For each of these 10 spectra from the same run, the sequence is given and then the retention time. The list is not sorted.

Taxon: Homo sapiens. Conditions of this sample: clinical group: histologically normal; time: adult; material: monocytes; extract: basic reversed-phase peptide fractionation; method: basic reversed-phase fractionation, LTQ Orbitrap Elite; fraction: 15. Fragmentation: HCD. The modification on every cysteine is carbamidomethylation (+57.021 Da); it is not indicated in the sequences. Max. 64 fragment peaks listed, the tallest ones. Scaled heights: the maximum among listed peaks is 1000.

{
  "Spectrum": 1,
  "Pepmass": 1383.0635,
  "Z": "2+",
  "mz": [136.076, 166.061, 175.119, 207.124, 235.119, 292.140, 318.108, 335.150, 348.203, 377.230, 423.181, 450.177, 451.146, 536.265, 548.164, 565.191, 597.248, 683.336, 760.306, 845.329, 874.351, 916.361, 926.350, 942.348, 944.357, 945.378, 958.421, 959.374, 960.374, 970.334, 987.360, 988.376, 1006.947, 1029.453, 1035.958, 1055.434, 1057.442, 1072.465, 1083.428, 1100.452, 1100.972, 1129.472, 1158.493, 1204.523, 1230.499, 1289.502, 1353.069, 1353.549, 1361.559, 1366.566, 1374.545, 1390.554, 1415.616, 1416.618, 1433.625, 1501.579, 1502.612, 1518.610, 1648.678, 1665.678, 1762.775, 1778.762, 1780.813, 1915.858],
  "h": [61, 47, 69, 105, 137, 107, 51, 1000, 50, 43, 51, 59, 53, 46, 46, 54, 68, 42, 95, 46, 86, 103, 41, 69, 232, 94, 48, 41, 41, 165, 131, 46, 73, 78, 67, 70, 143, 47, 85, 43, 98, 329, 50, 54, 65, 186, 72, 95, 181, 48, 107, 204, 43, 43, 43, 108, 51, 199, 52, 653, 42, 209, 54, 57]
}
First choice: (carb)-AGYDDMGPHIFQTCPSANYFDCR
Probability correct: 0.99
Fragment ions:
335.15 y2
1665.68 y13
1129.47 y9
1778.76 y14
1390.55 y11
1518.61 y12
1289.50 y10
235.12 int PH
987.36 b9
1501.58 y12-NH3
292.14 int GPH
1374.55 prec-NH3^2
207.12 int PH-CO
1100.97 y18^2
760.31 y5
945.38 y7
874.35 y6
1006.95 y16^2
175.12 y1
597.25 y4
136.08 Imm-Y
450.18 y3
565.19 b5
451.15 int GYDD
423.18 int MGPH
348.20 int PHI
958.42 y15^2
1100.45 b10
960.37 a9+i
959.37 a9
tR = 61.3 min

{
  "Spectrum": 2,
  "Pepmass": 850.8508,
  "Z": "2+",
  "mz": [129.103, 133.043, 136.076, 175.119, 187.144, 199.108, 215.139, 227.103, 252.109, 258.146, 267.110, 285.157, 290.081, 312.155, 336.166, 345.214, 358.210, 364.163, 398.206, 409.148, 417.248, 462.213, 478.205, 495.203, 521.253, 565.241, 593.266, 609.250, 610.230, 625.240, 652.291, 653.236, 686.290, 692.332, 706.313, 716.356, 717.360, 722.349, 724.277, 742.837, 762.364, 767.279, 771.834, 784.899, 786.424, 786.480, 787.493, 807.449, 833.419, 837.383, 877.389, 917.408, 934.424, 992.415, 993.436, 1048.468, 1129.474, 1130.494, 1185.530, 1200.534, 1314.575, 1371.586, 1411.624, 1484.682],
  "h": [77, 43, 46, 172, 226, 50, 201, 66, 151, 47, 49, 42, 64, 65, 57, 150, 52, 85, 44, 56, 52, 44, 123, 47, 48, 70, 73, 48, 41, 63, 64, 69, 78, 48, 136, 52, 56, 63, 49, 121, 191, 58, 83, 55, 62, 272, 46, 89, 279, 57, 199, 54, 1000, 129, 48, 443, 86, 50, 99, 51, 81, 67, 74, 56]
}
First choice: (carb)-DMPEHNPGQMGGTMR
Probability correct: 0.99
Fragment ions:
934.42 y9
1048.47 y10
175.12 y1
706.31 y13^2
478.21 int PEHN
1185.53 y11
364.16 int PEH
771.83 y14^2
1314.58 y12
1411.62 y13
593.27 y11^2
653.24 b5
290.08 b2
652.29 y6
625.24 a5
767.28 b6
521.25 y5
495.20 int MPEH
610.23 b11-H2O^2
tR = 25.2 min

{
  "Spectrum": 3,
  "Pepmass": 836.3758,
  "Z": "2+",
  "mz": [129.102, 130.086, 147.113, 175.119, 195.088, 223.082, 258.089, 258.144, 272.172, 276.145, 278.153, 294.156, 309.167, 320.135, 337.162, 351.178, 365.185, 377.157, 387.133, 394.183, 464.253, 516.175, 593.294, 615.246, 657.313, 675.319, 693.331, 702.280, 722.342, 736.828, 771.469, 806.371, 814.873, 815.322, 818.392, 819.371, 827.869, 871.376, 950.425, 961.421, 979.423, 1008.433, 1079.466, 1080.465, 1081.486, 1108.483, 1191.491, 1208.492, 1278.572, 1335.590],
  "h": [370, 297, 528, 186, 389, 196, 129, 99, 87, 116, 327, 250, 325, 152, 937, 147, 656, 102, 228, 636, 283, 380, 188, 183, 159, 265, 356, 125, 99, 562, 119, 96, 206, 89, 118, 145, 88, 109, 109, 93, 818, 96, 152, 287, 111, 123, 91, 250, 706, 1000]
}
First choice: (carb)-GVHGPTTPCEEVSMK
Probability correct: 0.99
Fragment ions:
1335.59 y12
337.16 b3
979.42 y8
1278.57 y11
365.19 y3
394.18 b4
736.83 y13^2
147.11 y1
195.09 int HG
516.18 int PCEE
129.10 y1-H2O
693.33 b7
278.15 y2
309.17 a3
130.09 y1-NH3
1080.47 y9
464.25 y4
675.32 b7-H2O
294.16 int VHG
1208.49 b11
387.13 int PCE
593.29 y5
615.25 int PCEEV
1079.47 b10
258.09 int PC
702.28 int PCEEVS
722.34 y6
827.87 prec-NH3^2
tR = 27.8 min

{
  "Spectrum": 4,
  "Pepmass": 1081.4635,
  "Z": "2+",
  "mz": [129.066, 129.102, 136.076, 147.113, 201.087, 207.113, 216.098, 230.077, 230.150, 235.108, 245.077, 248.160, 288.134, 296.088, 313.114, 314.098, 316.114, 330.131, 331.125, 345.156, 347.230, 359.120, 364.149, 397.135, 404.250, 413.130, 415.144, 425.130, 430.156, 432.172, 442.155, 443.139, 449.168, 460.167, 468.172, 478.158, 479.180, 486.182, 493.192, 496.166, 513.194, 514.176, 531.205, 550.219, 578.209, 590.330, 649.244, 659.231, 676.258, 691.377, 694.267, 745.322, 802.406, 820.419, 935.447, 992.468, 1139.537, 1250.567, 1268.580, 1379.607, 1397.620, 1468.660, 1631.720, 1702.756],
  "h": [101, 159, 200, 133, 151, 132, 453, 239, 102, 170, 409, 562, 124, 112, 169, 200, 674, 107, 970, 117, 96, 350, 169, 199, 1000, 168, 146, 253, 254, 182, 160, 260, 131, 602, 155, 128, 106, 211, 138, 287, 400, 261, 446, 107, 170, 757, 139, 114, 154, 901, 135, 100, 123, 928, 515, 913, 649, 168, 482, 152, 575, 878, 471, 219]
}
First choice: TNDEAYAEEFGN(deam)ETWGVTK
Probability correct: 0.99
Fragment ions:
404.25 y4
331.13 b3
820.42 y7
992.47 y9
691.38 y6
1468.66 y13
590.33 y5
316.11 int DEA
1139.54 y10
460.17 b4
1397.62 y12
248.16 y2
935.45 y8
1268.58 y11
1631.72 y14
216.10 b2
531.21 b5
245.08 int DE
513.19 b5-H2O
359.12 int NDE
514.18 b5-NH3
443.14 b4-NH3
430.16 int NDEA
230.08 int ND
1702.76 y15
136.08 Imm-Y
314.10 b3-NH3
432.17 a4
235.11 int AY
313.11 b3-H2O
364.15 int EAY
1250.57 y11-H2O
442.16 b4-H2O
129.10 y1-H2O
676.26 b6-H2O
1379.61 y12-H2O
201.09 int EA
493.19 int YAEE
694.27 b6
147.11 y1
207.11 int AY-CO
449.17 int EFGN(deam)
288.13 int TW
802.41 y7-H2O
345.16 int TWG
330.13 int AEE
479.18 int DEAY
230.15 y2-H2O
347.23 y3
tR = 51.5 min

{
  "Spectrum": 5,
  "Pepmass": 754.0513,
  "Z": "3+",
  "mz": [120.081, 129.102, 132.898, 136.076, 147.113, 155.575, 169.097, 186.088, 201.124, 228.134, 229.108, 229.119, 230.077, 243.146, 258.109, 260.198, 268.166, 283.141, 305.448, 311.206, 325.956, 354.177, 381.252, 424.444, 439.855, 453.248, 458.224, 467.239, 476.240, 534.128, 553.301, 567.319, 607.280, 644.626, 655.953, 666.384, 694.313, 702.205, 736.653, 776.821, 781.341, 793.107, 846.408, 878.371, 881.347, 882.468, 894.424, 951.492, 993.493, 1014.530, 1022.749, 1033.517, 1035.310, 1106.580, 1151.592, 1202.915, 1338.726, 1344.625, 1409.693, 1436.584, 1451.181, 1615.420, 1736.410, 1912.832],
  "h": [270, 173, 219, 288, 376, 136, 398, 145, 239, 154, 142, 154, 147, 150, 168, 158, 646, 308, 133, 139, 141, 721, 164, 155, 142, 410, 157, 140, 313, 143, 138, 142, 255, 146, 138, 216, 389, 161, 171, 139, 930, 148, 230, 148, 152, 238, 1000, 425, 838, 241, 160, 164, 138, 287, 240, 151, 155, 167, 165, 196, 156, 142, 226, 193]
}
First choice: (carb)-AAPAVLGEVDTSLVLSSMEEAK
Probability correct: 0.99
Fragment ions:
894.42 y8
781.34 y7
993.49 y9
354.18 b4
268.17 int PAV
453.25 b5
169.10 int AP
694.31 y6
147.11 y1
476.24 y4
283.14 b3
1106.58 y10
607.28 y5
201.12 y2-NH3
129.10 y1-H2O
1409.69 y13
381.25 int PAVL
458.22 y4-H2O
229.12 int EV
186.09 b2
567.32 int PAVLGE
tR = 81.1 min

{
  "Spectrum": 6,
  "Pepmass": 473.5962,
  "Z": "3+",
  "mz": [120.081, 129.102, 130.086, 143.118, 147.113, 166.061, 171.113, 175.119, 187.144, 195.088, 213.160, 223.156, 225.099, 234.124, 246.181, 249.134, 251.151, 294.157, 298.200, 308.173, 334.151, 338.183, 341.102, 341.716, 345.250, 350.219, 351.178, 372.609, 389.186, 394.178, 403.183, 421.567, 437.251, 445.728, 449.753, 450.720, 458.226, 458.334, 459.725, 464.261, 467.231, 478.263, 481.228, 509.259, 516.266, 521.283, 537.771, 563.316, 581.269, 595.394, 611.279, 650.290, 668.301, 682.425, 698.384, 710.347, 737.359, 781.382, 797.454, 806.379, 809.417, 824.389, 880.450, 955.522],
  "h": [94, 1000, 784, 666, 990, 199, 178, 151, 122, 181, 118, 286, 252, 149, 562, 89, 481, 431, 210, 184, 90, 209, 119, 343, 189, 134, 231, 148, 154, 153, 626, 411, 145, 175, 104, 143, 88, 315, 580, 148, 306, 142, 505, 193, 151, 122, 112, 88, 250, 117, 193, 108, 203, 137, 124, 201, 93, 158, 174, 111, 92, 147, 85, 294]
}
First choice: (carb)-LHGLGTDSHLVVK
Probability correct: 0.99
Fragment ions:
129.10 a1
147.11 y1
130.09 y1-NH3
143.12 int GL-CO
246.18 y2
481.23 b9^2
251.15 int HL
294.16 b2
421.57 y12^3
341.72 y6^2
458.33 y4
955.52 y9
223.16 int HL-CO
225.10 int SH
351.18 b3
298.20 y5^2
338.18 int SHL
345.25 y3
308.17 int HGL
195.09 int HG
171.11 int GL
797.45 y7
464.26 b4
824.39 b8
437.25 int SHLV
478.26 y9^2
682.43 y6
350.22 int HLV
521.28 b5
213.16 int LV
595.39 y5
537.77 b10^2
806.38 b8-H2O
449.75 y8^2
737.36 b7
563.32 y11^2
tR = 36.3 min

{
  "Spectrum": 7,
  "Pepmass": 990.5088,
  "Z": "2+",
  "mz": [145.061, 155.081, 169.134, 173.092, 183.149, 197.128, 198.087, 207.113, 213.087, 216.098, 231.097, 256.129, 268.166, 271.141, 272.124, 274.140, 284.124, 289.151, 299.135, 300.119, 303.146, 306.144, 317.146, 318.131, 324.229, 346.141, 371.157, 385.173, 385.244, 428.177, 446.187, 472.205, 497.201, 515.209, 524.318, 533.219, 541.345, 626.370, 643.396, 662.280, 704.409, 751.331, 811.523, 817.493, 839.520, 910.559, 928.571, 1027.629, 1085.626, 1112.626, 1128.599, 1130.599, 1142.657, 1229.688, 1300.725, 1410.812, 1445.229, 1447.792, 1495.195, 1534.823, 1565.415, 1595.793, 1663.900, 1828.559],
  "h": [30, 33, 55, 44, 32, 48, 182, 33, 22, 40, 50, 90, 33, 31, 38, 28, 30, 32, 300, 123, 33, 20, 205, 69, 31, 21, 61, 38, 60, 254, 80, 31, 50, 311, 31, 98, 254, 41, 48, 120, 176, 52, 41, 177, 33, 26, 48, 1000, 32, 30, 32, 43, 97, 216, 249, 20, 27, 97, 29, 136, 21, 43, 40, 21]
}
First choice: (carb)-TATESFASDPILYRPVAV
Probability correct: 0.99
Fragment ions:
1027.63 y9
515.21 b5-H2O
299.14 b3-H2O
541.35 y5
428.18 b4-H2O
1300.73 y12
1229.69 y11
317.15 b3
198.09 b2-H2O
817.49 y7
704.41 y6
1534.82 y14
300.12 int SDP
662.28 b6-H2O
533.22 b5
1447.79 y13
1142.66 y10
446.19 b4
318.13 int TES
371.16 int ASDP
385.24 y4
169.13 int PV-CO
751.33 b7
231.10 int TE
643.40 int PILYR
197.13 int PV
173.09 int AT
216.10 b2
155.08 int AT-H2O
268.17 int PVA
289.15 a3
324.23 int PIL
524.32 y5-NH3
145.06 b1
213.09 int DP
306.14 int SFA
tR = 67.3 min

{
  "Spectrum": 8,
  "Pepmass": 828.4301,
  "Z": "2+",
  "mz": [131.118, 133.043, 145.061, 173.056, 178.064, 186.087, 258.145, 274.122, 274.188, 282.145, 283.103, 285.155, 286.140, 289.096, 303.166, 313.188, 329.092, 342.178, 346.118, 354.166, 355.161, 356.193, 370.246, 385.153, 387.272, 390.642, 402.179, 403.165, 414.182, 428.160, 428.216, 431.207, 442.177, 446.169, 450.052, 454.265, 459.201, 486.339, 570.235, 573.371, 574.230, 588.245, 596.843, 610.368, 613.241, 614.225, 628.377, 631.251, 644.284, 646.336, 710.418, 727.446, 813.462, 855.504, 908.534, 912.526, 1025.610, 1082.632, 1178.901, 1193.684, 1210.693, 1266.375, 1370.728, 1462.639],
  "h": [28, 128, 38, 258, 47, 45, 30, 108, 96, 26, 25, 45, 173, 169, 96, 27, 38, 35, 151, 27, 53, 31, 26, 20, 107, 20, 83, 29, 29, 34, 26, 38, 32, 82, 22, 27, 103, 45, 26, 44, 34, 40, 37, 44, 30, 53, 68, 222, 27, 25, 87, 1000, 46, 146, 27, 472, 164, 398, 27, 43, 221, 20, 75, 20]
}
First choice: (carb)-ELCQGLGQPGSVLRV
Probability correct: 0.99
Fragment ions:
727.45 y7
912.53 y9
1082.63 y11
173.06 b1
631.25 b5
1210.69 y12
286.14 b2
289.10 int CQ
1025.61 y10
346.12 int CQG
855.50 y8
133.04 Imm-C(cam)
274.12 int LC
387.27 y3
459.20 int LCQG
274.19 y2
710.42 y7-NH3
402.18 int LCQ
446.17 b3
1370.73 y13
614.23 b5-NH3
186.09 int QG
486.34 y4
610.37 int PGSVLR
573.37 y5
145.06 a1
596.84 y12-H2O^2
574.23 b4
428.16 b3-H2O
356.19 int QGLG
258.15 a2
613.24 b5-H2O
454.27 int PGSVL
370.25 y3-NH3
tR = 61.7 min

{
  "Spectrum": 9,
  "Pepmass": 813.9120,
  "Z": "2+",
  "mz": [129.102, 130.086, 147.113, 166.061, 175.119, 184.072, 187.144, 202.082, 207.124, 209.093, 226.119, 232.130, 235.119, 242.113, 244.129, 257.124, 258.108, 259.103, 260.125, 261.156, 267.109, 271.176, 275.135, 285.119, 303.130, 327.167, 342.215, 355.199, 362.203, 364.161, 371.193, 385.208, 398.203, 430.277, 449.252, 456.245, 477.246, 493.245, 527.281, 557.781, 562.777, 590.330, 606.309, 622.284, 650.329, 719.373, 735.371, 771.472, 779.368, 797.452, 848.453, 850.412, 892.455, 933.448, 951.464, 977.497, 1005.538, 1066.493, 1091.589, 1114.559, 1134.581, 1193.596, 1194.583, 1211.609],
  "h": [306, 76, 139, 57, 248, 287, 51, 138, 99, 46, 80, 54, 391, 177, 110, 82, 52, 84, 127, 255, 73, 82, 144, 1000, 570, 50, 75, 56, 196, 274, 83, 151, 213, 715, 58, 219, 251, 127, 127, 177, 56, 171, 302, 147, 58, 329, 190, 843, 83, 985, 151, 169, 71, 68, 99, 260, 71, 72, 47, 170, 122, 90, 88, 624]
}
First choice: (carb)-SATLPHEILEMTNK
Probability correct: 0.99
Fragment ions:
285.12 b3-H2O
1211.61 y10
303.13 b3
235.12 int PH
719.37 int PHEILE
129.10 y1-H2O
606.31 y10^2
184.07 b2-H2O
364.16 int PHE
977.50 y8
261.16 y2
477.25 int LPHE
398.20 b4-H2O
362.20 y3
735.37 y6
557.78 y9^2
590.33 int PHEIL
1114.56 y9
848.45 y7
622.28 y5
275.14 a3
147.11 y1
202.08 b2
493.25 y4
1134.58 b10
244.13 y2-NH3
207.12 int PH-CO
1193.60 y10-H2O
1194.58 y10-NH3
779.37 b7
130.09 y1-NH3
267.11 int HE
892.46 b8
1005.54 b9
449.25 int TLPH
650.33 b6
tR = 58.9 min

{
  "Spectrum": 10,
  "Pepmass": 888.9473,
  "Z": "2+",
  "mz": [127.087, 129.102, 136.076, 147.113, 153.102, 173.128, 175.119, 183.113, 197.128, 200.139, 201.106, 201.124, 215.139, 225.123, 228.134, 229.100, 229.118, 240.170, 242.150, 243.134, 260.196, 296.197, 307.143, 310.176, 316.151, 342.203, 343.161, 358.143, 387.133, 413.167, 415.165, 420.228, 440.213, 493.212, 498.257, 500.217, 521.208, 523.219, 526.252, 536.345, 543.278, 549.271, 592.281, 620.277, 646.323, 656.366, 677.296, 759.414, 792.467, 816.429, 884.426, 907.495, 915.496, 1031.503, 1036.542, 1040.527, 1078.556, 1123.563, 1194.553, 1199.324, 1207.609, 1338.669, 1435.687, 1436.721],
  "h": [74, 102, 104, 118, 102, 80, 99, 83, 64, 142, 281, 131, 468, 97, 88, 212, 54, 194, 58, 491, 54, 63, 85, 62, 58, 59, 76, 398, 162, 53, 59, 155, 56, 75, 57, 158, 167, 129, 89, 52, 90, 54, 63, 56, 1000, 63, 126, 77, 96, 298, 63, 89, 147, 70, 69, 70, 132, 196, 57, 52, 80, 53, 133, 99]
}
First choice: ELVPMEYVGIPECIK
Probability correct: 0.99
Fragment ions:
646.32 y5
243.13 b2
215.14 a2
358.14 int PME
816.43 y7
201.11 int PM-CO
229.10 int PM
521.21 int PMEY
387.13 int PEC
500.22 int IPEC
420.23 y3
915.50 y8
1435.69 y12
1078.56 y9
523.22 int MEYV
677.30 int PMEYVG
147.11 y1
136.08 Imm-Y
129.10 y1-H2O
225.12 b2-H2O
1207.61 y10
759.41 y6
197.13 int VP
342.20 b3
620.28 int PMEYV
549.27 y4
260.20 y2
tR = 62.8 min